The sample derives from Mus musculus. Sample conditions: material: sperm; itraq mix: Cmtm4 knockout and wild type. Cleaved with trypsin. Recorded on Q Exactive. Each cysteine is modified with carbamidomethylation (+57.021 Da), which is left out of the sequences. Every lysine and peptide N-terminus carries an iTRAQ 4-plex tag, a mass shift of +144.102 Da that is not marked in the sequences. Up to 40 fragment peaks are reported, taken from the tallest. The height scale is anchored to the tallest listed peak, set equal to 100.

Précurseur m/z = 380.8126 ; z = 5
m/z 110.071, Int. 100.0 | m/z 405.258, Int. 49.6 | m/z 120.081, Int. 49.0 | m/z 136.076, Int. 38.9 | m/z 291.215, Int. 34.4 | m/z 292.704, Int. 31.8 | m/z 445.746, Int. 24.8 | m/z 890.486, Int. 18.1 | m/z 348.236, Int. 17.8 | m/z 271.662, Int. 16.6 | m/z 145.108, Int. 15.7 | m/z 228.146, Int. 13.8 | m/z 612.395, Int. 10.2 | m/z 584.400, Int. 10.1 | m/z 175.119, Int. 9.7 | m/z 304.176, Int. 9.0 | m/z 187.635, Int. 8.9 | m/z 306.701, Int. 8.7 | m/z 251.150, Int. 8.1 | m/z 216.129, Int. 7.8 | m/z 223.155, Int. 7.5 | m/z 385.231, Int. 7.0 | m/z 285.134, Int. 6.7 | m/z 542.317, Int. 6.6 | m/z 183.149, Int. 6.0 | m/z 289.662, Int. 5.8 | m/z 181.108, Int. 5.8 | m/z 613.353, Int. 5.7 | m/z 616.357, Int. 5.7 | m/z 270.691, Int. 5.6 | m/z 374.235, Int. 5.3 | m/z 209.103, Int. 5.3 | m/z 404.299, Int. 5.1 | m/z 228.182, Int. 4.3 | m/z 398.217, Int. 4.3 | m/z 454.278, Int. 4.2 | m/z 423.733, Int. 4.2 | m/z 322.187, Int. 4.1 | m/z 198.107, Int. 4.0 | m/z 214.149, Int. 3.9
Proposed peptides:
1) RTPLYDFHLAHGGK (prob. 99%)
Modified residues: only the fixed ones
Molecular formula: C82[13C]6H134N24[15N]2O21
Monoisotopic mass: 1899.0359 Da
Explained intensity: 77%
Source protein: Aminomethyltransferase, mitochondrial (Amt, Q8CFA2)
Protein positions: 35-48
Organism: Mus musculus
Measured neutral mass: 1899.027 Da
Annotation:
immonium H: 110.071
immonium F: 120.081
immonium Y: 136.076
intact tag: 145.108
internal AH-CO: 181.108
internal AH: 209.103
internal HL-CO: 223.155
internal HL: 251.150
y4²⁺: 271.662
internal FH: 285.134
y1: 291.215
b4²⁺: 306.701
internal HLA: 322.187
y2: 348.236
b2-NH3: 385.231
internal FHL: 398.217
y3: 405.258
b6²⁺: 445.746
y4: 542.317
a4: 584.400
b4: 612.395
y5: 613.353
b6: 890.486